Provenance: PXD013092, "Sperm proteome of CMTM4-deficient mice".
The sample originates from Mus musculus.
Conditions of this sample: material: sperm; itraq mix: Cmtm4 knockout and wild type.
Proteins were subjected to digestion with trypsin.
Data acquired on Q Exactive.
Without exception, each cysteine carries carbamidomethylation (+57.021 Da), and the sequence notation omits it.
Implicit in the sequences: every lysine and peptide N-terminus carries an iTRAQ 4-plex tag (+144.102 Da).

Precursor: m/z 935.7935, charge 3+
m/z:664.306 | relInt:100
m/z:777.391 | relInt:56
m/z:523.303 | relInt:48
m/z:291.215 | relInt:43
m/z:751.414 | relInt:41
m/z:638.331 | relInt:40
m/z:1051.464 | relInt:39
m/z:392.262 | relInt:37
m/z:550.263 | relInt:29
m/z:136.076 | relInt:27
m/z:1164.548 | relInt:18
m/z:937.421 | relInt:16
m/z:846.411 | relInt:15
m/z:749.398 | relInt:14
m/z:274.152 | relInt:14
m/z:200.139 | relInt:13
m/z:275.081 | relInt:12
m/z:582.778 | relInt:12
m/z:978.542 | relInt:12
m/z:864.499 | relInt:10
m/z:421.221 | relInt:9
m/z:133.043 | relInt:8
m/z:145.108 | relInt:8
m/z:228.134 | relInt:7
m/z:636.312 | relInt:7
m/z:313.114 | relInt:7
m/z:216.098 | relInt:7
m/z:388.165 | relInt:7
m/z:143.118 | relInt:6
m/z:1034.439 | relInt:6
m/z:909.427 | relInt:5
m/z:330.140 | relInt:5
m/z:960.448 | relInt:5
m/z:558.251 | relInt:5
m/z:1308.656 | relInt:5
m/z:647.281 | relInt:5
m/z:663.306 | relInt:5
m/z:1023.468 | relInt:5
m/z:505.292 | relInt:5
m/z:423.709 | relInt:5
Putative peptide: EFENICNLYGLDSQNIIDMTK, 99%
Modifications: only the fixed ones
Monoisotopic mass: 2804.3605 Da
Error: -0.6 ppm
Share of listed intensity explained: 92%
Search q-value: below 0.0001
Measured neutral mass: 2804.359 Da
Residues the ladder does not order: Y9-L11, D12-Q14
Peak labels:
ion	m/z
y1	291.215
y2	392.262
y3	523.303
y4	638.331
y5	751.414
y6	864.499
y7	978.542
y10	1308.656
b1	274.152
b2	421.221
b3	550.263
b4	664.306
b5	777.391
b6	937.421
b7	1051.464
b8	1164.548
y3-H2O	505.292
b4-NH3	647.281
b7-NH3	1034.439
a4	636.312
a5	749.398
a6	909.427
a7	1023.468
int(NI-CO)	200.139
int(SQ)	216.098
int(NI)	228.134
int(CN)	275.081
int(SQN)	330.140
int(NIC)	388.165
C(cam) immonium	133.043
Y immonium	136.076
tag ion	145.108